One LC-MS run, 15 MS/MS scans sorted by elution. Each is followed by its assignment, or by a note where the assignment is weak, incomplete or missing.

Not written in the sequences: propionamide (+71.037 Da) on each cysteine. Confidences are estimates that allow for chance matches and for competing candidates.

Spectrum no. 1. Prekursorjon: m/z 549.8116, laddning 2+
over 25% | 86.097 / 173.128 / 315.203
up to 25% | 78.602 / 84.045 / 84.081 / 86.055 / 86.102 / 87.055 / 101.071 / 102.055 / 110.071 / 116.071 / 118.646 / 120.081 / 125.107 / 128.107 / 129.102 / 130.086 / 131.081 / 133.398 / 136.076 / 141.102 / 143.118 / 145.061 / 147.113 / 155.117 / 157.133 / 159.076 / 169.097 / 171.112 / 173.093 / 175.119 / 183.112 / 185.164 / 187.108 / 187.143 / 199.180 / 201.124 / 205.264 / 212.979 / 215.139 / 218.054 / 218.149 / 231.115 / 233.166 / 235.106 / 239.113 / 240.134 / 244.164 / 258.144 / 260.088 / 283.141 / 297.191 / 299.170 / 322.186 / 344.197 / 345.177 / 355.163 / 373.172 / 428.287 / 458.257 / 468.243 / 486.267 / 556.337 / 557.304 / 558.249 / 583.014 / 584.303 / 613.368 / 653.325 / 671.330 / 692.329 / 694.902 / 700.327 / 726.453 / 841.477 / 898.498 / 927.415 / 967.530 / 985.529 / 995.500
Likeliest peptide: LSGDLGQLPAK
P(correct): 0.99
Alternatives: none in contention
Bonds covered: 10 of 10 | Specificity: one end was not made by the enzyme
Peak annotations: y1 (147.113), y2 (218.149), y3 (315.203), y4 (428.287), y5 (556.337), y6 (613.368), y7 (726.453), y8 (841.477), y9 (898.498), y10 (985.529), b2 (201.124), b3 (258.144), b4 (373.172), b7 (671.330), y1-H2O (129.102), y1-NH3 (130.086), y3-H2O (297.191), y10-H2O (967.530), b2-H2O (183.112), b3-H2O (240.134), b4-H2O (355.163), b5-H2O (468.243), b7-H2O (653.325), a2 (173.128), a4 (345.177), PA-CO internal (141.102), LG-CO internal (143.118), SG internal (145.061), PA internal (169.097), LG internal (171.112), SGD internal (260.088), LGQ internal (299.170), immonium Q-NH3 (84.045), immonium K-NH3 (84.081), immonium L/I (86.097), immonium Q (101.071)

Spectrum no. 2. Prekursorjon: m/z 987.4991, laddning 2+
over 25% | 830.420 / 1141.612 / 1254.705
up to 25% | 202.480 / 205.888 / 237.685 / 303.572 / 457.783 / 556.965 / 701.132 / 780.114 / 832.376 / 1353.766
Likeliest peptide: NGDSVM(ox)VLPTIPEEEAKK as its M+1 isotope
P(correct): 0.60
Alternatives: other, probability 0.40
Peak annotations: y7 (830.420), y10 (1141.612), y11 (1254.705), y12 (1353.766), b8 (832.376)

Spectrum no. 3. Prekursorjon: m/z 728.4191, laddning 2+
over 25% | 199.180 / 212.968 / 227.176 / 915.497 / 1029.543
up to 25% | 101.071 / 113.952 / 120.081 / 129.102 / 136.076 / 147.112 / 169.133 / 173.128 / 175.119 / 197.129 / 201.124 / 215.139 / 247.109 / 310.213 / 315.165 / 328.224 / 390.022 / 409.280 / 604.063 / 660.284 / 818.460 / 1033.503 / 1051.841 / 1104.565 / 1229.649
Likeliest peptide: LLTVNPW(ox)LTQVR
P(correct): 0.70
Alternatives: other, probability 0.30
Peak annotations: y1 (175.119), y6 (818.460), y7 (915.497), y8 (1029.543), y10 (1229.649), b2 (227.176), b3 (328.224), b3-H2O (310.213), b4-H2O (409.280), a2 (199.180), TV-CO internal (173.128), LT-H2O internal (197.129), TV internal (201.124), LT internal (215.139), TVN internal (315.165), immonium Q (101.071)

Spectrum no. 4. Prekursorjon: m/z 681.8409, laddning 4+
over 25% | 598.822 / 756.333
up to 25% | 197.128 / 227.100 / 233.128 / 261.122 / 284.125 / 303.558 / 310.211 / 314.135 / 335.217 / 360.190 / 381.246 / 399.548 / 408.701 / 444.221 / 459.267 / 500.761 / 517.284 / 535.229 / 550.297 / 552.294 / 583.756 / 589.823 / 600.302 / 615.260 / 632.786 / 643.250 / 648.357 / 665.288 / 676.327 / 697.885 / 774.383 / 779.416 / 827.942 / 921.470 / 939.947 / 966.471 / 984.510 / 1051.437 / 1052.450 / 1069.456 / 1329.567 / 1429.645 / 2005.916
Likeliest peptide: FNDEHIPESPYVVPVIAPSDDARR as its M+1 isotope
P(correct): 0.99
Alternatives: none in contention
Bonds covered: 12 of 23
Peak annotations: y4 (517.284), y7++ (408.701), y8++ (444.221), y9++ (500.761), y10++ (550.297), y11++ (598.822), y11+++ (399.548), y12++ (648.357), y13++ (697.885), y14++ (779.416), y15++ (827.942), y15+++ (552.294), y18++ (984.510), b5 (643.250), b6 (756.333), b9 (1069.456), b9++ (535.229), b10++ (583.756), b11 (1329.567), b11++ (665.288), y11-H2O++ (589.823), b9-H2O (1051.437), b9-NH3 (1052.450), VP internal (197.128), PE internal (227.100), PY-CO internal (233.128), PY internal (261.122), PVI internal (310.211), PES internal (314.135), PYV internal (360.190), PVIA internal (381.246)

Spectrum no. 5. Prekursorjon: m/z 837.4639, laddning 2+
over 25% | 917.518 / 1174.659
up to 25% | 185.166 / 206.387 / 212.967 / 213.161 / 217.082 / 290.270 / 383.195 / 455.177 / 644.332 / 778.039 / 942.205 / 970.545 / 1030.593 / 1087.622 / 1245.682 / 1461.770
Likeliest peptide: VLDTASGLPAQGLYLR
P(correct): 0.90
Alternatives: none in contention
Bonds covered: 6 of 15 | Specificity: one end was not made by the enzyme
Peak annotations: y8 (917.518), y9 (1030.593), y10 (1087.622), y11 (1174.659), y12 (1245.682), y14 (1461.770), b2 (213.161), b7 (644.332), a2 (185.166), DT internal (217.082)

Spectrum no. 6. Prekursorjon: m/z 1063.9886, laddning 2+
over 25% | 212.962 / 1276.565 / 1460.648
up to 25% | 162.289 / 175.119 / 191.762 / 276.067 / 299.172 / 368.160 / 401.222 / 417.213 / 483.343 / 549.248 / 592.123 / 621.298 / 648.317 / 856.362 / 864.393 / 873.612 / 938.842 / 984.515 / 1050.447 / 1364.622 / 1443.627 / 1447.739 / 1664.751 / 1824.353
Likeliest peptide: LGQYGFPSPEWSEVSEDAK as its M+1 isotope
P(correct): 0.90
Alternatives: none in contention
Bonds covered: 7 of 18
Peak annotations: y5 (549.248), y6 (648.317), y8 (864.393), y11 (1276.565), y13 (1460.648), b3 (299.172), b15 (1664.751), y13-NH3 (1443.627), YGF internal (368.160)

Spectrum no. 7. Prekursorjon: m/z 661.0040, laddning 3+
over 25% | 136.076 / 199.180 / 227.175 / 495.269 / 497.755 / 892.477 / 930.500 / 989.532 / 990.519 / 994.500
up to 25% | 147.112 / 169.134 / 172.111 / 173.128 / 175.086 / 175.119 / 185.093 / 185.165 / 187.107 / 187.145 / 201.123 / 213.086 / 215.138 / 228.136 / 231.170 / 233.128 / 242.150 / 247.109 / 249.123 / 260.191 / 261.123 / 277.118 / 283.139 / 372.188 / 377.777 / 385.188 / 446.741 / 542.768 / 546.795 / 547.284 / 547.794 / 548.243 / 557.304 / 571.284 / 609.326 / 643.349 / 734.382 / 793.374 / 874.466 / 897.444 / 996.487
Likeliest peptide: EFLQAAETTPPSVGEYLK as its M+1 isotope
P(correct): 0.90
Alternatives: none in contention
Bonds covered: 5 of 17
Peak annotations: y1 (147.112), y5 (609.326), y8 (892.477), y8++ (446.741), y9 (989.532), y9++ (495.269), b2 (277.118), y8-H2O (874.466), b3-H2O (372.188), b5-H2O (571.284), a2 (249.123), immonium Y (136.076)

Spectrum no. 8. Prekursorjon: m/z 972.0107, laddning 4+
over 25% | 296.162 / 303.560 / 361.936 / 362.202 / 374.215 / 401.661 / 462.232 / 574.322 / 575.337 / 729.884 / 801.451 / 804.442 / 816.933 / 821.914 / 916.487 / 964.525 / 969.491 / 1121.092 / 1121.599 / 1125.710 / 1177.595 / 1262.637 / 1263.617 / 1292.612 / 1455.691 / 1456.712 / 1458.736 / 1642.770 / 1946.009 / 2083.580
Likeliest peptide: TTIPHALLTWRPISGETAPPTPSPVSENQLDTISQK as its M+2 isotope
P(correct): 0.60
Alternatives: other, probability 0.40
Peak annotations: y3 (362.202), y7 (804.442), y13 (1458.736), y15++ (821.914), y18++ (969.491), b21++ (1121.092), b18-H2O++ (964.525), b21++ isotope (1121.599)

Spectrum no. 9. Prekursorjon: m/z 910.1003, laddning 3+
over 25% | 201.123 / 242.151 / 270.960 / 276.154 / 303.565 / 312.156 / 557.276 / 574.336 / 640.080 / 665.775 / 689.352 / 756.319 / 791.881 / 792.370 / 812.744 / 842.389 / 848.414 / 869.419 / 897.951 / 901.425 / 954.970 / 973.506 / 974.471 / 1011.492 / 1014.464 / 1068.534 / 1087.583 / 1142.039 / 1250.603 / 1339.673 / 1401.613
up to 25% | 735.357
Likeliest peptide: EVTDM(ox)NLNVINEGGIDKLGEYMEK as its M+1 isotope
P(correct): 0.90
Alternatives: none in contention
Bonds covered: 10 of 23
Peak annotations: y2 (276.154), y6 (756.319), y7 (869.419), y12 (1339.673), y14++ (791.881), y15++ (848.414), y16++ (897.951), y17++ (954.970), y19++ (1068.534), y20++ (1142.039), b3-H2O (312.156), b9-H2O (1014.464), a2 (201.123)

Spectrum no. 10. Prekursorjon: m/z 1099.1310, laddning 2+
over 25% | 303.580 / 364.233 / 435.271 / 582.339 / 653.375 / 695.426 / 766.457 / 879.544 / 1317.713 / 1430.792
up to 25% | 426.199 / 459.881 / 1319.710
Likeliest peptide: LLHAFLALPQYQGLQVAVSK as its M+1 isotope
P(correct): 0.90
Alternatives: none in contention
Bonds covered: 6 of 19
Peak annotations: y12 (1317.713), y13 (1430.792), b3 (364.233), b4 (435.271), b5 (582.339), b6 (695.426), b7 (766.457), b8 (879.544)

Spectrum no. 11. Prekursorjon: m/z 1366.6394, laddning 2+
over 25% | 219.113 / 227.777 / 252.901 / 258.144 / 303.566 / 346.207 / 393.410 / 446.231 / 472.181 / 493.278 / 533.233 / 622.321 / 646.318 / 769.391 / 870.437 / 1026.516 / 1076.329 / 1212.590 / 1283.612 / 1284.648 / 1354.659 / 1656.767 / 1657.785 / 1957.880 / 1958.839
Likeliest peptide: AFEGQLQDWCQAAGEGVTFEFAQK as its M+1 isotope
P(correct): 0.90
Alternatives: none in contention
Bonds covered: 14 of 23
Peak annotations: y3 (346.207), y4 (493.278), y5 (622.321), y6 (769.391), y7 (870.437), y9 (1026.516), y11 (1212.590), y12 (1283.612), y13 (1354.659), y15 (1656.767), y17 (1957.880), b2 (219.113), b5 (533.233), b6 (646.318), y2-NH3 (258.144)

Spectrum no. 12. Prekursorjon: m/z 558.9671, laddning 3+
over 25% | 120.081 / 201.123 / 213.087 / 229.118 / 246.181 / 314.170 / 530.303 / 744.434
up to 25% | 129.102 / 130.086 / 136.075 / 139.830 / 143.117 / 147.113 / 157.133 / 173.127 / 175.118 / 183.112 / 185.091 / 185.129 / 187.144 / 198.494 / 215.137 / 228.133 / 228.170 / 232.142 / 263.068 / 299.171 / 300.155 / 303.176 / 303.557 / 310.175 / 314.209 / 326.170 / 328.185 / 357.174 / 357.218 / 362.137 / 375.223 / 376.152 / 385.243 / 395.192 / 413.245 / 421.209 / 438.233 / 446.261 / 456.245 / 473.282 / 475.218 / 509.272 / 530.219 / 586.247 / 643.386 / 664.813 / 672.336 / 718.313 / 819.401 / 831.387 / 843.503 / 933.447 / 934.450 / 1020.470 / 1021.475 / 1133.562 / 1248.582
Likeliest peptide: DLQVDM(ox)IVTLGGLAGR as its M+1 isotope
P(correct): 0.99
Alternatives: none in contention
Bonds covered: 11 of 15
Peak annotations: y1 (175.118), y2 (232.142), y3 (303.176), y5 (473.282), y6 (530.303), y7 (643.386), y8 (744.434), y9 (843.503), b2 (229.118), b3 (357.174), b4 (456.245), b7 (831.387), b4-H2O (438.233), a2 (201.123), LA-CO internal (157.133), LA internal (185.129), TL-CO internal (187.144), TL internal (215.137), QV internal (228.133), DM(ox) internal (263.068), GGLA internal (299.171), IVT internal (314.209), VDM(ox) internal (362.137), DM(ox)I internal (376.152), VDM(ox)I internal (475.218)

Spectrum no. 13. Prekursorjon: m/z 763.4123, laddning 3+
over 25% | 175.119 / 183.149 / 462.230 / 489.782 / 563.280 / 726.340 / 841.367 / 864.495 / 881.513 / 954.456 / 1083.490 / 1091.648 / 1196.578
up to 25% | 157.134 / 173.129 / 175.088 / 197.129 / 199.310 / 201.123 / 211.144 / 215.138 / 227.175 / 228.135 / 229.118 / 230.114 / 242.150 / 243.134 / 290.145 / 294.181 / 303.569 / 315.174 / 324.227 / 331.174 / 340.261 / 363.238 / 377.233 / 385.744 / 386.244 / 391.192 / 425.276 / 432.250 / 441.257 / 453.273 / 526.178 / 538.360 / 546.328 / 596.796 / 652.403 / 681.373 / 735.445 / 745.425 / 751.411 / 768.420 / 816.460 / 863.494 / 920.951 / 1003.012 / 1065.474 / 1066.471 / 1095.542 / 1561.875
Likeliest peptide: IPTLLNTQPLLELDYTATDR as its M+1 isotope
P(correct): 0.98
Alternatives: none in contention
Bonds covered: 15 of 19
Peak annotations: y1 (175.119), y2 (290.145), y3 (391.192), y4 (462.230), y5 (563.280), y6 (726.340), y7 (841.367), y8 (954.456), y9 (1083.490), y10 (1196.578), b2 (211.144), b4 (425.276), b5 (538.360), b6 (652.403), b8 (881.513), b10 (1091.648), b14 (1561.875), y9-H2O (1065.474), y9-NH3 (1066.471), b3-H2O (294.181), b7-H2O (735.445), b8-H2O (863.494), a2 (183.149), TL-H2O internal (197.129), LD-CO internal (201.123), TL internal (215.138), LL internal (227.175), LN internal (228.135), LD internal (229.118), TQ internal (230.114), LE internal (243.134), PLL internal (324.227), PLLE internal (453.273), b8-H2O isotope (864.495)

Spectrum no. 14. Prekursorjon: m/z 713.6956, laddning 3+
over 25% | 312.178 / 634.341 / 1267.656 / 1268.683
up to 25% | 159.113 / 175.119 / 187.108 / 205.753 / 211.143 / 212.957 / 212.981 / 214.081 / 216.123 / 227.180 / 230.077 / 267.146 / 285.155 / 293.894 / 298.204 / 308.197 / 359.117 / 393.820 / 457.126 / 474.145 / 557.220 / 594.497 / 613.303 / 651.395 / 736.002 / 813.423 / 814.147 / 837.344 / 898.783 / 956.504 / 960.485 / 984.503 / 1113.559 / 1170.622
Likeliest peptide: NN(deam)EDVSVIPPLFTVSVDHR
P(correct): 0.65
Alternatives: N(deam)NEDVSVIPPLFTVSVDHR, probability 0.35
Positional isomers that this scan does not fully resolve.
Peak annotations (best match): y1 (175.119), y2 (312.178), y5 (613.303), y7 (813.423), y8 (960.485), y10 (1170.622), y11 (1267.656), y11++ (634.341), b2 (230.077), b3 (359.117), b4 (474.145), b4-NH3 (457.126), VS-CO internal (159.113), VS internal (187.108), IP internal (211.143), IPP internal (308.197)

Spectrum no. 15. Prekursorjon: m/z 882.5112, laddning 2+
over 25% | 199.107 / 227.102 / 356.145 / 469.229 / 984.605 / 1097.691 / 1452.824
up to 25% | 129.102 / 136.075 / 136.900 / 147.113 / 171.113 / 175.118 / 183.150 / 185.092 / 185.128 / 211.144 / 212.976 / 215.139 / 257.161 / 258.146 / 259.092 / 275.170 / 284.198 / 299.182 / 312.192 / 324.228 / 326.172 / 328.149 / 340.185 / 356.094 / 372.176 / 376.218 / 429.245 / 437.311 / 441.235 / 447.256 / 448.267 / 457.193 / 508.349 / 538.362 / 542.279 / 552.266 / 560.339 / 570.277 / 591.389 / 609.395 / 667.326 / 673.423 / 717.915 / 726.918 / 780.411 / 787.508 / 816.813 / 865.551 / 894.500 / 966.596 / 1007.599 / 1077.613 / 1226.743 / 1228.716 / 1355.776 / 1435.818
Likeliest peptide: (fo)-GLLPEELTPLILATQK
P(correct): 0.80
Alternatives: other, probability 0.20
Peak annotations: y1 (147.113), y2 (275.170), y3 (376.218), y4 (447.256), y5 (560.339), y6 (673.423), y9 (984.605), y10 (1097.691), y11 (1226.743), y12 (1355.776), y13 (1452.824), y13++ (726.918), b2 (199.107), b3 (312.192), b6 (667.326), b7 (780.411), y1-H2O (129.102), y2-H2O (257.161), y2-NH3 (258.146), y4-H2O (429.245), y8-H2O (865.551), y9-H2O (966.596), y13-H2O++ (717.915), a2 (171.113), a3 (284.198), LP-CO internal (183.150), LA internal (185.128), LP internal (211.144), LT internal (215.139), PE internal (227.102), EE internal (259.092), LLP internal (324.228), LPE internal (340.185), PEE internal (356.145), EEL internal (372.176), PLIL internal (437.311), ELTP internal (441.235), LPEE internal (469.229), PLILA internal (508.349), PEELT internal (570.277), PLILAT internal (609.395)

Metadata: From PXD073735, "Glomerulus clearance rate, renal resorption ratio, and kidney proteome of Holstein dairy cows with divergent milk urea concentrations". The sample was prepared from Bos taurus. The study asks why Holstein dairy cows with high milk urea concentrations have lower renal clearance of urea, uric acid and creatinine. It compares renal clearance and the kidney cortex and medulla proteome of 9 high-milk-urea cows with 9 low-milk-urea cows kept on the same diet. Kidney cortex and medulla powder was lysed, separated by SDS-PAGE, and each lane cut into 10 slices for in-gel trypsin digestion. Peptides were run on EASY-nLC 1200 C18 nanoLC with a Q Exactive HF Orbitrap; slice data merged per animal. Experimental condition: strain: German Holstein; material: kidney cortex and medulla; medium: total mixed ration, 15% crude protein. Protein cleavage by trypsin. Mass spectrometer: Q Exactive HF.